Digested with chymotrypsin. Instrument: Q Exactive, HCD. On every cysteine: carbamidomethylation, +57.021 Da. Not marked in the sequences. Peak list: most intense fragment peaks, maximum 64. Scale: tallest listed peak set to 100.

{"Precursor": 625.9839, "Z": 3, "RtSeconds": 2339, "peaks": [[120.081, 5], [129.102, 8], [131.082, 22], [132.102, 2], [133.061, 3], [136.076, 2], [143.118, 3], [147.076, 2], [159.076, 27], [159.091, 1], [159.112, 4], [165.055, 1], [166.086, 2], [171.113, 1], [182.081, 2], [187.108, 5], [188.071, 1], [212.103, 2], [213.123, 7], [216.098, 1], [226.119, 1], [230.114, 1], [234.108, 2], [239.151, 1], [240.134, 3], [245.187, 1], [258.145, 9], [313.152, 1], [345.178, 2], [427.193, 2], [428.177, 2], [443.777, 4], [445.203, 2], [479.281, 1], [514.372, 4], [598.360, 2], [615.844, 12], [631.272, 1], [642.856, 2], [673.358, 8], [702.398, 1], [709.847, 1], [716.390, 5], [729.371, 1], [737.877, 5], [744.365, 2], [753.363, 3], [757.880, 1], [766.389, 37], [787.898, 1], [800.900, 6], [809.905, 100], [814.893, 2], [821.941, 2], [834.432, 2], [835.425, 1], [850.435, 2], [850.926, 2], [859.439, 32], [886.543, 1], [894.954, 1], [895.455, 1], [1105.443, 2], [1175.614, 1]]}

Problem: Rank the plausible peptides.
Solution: SAVSGEDTQDRTDRLLL
Match probability: 99%

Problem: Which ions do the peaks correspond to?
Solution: a2 = 131.082 | y1 = 132.102 | internal AV-CO = 143.118 | b2 = 159.076 | internal VS-CO = 159.112 | internal AV = 171.113 | internal VS = 187.108 | internal TQ-H2O = 212.103 | internal TQ = 230.114 | b3-H2O = 240.134 | y2 = 245.187 | b3 = 258.145 | b4 = 345.178 | y7^2 = 443.777 | y4 = 514.372 | y10^2 = 615.844 | y11^2 = 673.358 | y12-NH3^2 = 729.371 | y12^2 = 737.877 | y13-NH3^2 = 757.880 | y13^2 = 766.389 | y14-H2O^2 = 800.900 | y14^2 = 809.905 | y15-H2O^2 = 850.435 | y15-NH3^2 = 850.926 | y15^2 = 859.439 | y7 = 886.543 | y16^2 = 894.954 | y16^2 iso1 = 895.455